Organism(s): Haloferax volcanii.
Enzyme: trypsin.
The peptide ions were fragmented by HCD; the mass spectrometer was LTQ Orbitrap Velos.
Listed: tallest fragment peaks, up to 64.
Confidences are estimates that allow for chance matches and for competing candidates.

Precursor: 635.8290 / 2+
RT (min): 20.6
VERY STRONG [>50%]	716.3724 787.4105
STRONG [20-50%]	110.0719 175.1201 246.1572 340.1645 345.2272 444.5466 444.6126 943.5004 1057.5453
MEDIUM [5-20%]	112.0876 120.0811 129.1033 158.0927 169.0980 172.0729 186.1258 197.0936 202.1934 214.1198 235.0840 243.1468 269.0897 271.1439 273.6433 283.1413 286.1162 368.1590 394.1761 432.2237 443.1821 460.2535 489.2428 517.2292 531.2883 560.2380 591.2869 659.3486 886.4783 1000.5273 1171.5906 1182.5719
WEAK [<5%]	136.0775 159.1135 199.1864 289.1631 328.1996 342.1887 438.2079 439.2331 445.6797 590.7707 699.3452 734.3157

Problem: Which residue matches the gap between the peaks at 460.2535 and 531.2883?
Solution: The observed gap, 71.0348, agrees with the residue mass of alanine (A), 71.0371.

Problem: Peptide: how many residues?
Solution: Residues: 14.

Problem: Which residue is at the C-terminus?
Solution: It is arginine (R).

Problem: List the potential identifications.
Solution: VNGGGVAGQADAVR
Conf.: high

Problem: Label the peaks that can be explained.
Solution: 175.1201 = y1 | 345.2272 = y3 | 460.2535 = y4 | 531.2883 = y5 | 659.3486 = y6 | 716.3724 = y7 | 787.4105 = y8 | 886.4783 = y9 | 943.5004 = y10 | 1000.5273 = y11 | 1057.5453 = y12 | 1171.5906 = y13 | 214.1198 = b2 | 271.1439 = b3 | 158.0927 = y1-NH3 | 328.1996 = y3-NH3 | 699.3452 = y7-NH3 | 197.0936 = b2-NH3 | 368.1590 = b5-NH3 | 186.1258 = a2 | 243.1468 = a3 | 172.0729 = int(NG) | 286.1162 = int(NGGG) | 112.0876 = immonium R-NH3

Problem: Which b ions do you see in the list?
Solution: b2 and b3.

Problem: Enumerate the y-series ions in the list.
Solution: y1, y3, y4, y5, y6, y7, y8, y9, y10, y11, y12 and y13.

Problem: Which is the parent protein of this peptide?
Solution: Small ribosomal subunit protein uS9 (rps9, A0A558G969), residues 65 to 78.